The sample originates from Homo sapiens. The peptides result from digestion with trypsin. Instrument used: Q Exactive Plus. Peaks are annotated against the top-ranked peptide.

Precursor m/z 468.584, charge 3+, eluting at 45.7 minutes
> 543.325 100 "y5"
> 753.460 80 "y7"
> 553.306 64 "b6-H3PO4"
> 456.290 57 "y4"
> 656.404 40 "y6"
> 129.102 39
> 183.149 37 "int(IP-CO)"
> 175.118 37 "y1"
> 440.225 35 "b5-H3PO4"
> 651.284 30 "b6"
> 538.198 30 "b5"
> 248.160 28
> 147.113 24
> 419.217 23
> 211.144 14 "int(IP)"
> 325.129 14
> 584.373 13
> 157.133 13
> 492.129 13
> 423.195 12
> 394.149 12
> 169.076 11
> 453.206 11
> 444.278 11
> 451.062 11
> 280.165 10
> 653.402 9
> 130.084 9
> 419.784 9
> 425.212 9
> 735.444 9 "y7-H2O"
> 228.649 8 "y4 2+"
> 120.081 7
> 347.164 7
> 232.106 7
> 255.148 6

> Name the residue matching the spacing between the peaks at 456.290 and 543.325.
Subtraction gives 87.035, which matches the residue mass of serine (S) (87.032).

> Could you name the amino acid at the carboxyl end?
The residue is arginine (R).

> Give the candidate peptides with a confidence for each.
KS[Phospho]AGNIPLSPLAR - 0.99